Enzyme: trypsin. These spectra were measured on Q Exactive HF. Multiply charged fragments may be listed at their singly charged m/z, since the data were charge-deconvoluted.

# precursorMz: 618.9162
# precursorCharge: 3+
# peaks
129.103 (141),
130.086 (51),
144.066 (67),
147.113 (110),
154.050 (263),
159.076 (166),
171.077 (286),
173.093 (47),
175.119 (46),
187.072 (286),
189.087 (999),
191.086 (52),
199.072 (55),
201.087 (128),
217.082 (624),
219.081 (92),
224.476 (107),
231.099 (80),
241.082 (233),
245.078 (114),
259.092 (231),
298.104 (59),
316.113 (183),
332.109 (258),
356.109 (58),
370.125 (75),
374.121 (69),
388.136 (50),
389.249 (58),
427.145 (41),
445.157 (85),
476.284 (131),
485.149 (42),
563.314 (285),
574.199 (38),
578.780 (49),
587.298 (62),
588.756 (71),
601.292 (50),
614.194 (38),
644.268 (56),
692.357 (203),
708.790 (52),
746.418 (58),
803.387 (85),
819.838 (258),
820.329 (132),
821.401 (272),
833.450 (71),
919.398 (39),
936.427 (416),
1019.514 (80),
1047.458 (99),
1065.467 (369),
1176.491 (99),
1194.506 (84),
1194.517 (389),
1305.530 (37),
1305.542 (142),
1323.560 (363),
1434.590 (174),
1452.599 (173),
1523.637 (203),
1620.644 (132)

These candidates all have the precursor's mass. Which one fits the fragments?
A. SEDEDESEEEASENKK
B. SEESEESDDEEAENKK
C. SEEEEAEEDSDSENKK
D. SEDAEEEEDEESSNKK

Chosen: D (SEDAEEEEDEESSNKK). Ion types: b and y; matched: 6 for A, 4 for B, 4 for C and 15 for D.

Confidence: very strong
Identified fragments: {"147.11": "y1", "389.25": "y3", "476.28": "y4", "563.31": "y5", "692.36": "y6", "821.40": "y7", "936.43": "y8", "1065.47": "y9", "1194.52": "y10", "1323.56": "y11", "1452.60": "y12", "1523.64": "y13", "819.84": "y14++", "217.08": "b2", "332.11": "b3", "129.10": "y1-H2O", "130.09": "y1-NH3", "803.39": "y7-H2O", "919.40": "y8-NH3", "1047.46": "y9-H2O", "1176.49": "y10-H2O", "588.76": "y10-H2O++", "1305.54": "y11-H2O", "1434.59": "y12-H2O", "1620.64": "y14-H2O", "199.07": "b2-H2O", "189.09": "a2", "159.08": "int. DA-CO", "173.09": "int. AE-CO", "187.07": "int. DA", "201.09": "int. AE", "231.10": "int. EE-CO", "241.08": "int. EE-H2O", "245.08": "int. ED", "259.09": "int. EE", "298.10": "int. EDA-H2O", "316.11": "int. EDA", "356.11": "int. EED-H2O", "370.13": "int. EEE-H2O", "374.12": "int. EED", "388.14": "int. EEE", "445.16": "int. EDAE"}